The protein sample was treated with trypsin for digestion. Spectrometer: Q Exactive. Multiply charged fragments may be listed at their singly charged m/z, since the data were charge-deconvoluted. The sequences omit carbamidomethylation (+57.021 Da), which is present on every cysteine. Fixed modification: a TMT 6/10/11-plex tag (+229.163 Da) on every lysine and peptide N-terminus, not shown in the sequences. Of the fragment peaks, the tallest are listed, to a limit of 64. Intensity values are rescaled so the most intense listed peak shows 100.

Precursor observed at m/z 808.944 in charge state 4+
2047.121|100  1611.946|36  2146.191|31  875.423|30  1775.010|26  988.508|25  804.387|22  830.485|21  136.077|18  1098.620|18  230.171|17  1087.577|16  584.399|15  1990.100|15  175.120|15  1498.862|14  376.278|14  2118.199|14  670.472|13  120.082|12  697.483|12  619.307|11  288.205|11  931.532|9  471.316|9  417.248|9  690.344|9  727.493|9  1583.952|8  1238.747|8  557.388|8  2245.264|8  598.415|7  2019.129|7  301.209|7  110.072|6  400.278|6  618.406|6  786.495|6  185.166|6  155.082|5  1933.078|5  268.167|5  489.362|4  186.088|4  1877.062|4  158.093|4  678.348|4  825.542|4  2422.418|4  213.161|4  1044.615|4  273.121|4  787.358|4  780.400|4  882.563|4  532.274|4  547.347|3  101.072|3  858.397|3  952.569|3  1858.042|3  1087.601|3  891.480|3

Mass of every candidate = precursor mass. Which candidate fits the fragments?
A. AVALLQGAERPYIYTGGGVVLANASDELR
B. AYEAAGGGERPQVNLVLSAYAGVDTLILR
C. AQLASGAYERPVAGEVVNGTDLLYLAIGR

A. b and y ions that find a matching peak: 26 for A, 3 for B and 2 for C.

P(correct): 0.99
Ions assigned:
mz,ion
175.120,y1
288.205,y2
417.248,y3
532.274,y4
619.307,y5
690.344,y6
804.387,y7
875.423,y8
988.508,y9
1087.577,y10
301.209,b1
400.278,b2
471.316,b3
584.399,b4
697.483,b5
825.542,b6
882.563,b7
1238.747,b10
1498.862,b12
1611.946,b13
1775.010,b14
1933.078,b16
1990.100,b17
2047.121,b18
2146.191,b19
2245.264,b20
158.093,y1-NH3
787.358,y7-NH3
858.397,y8-NH3
1858.042,b15-H2O
1583.952,a13
2019.129,a18
2118.199,a19
185.166,internal-VL-CO
186.088,internal-QG
213.161,internal-VL
273.121,internal-NAS
101.072,immonium Q
136.077,immonium Y
230.171,intact tag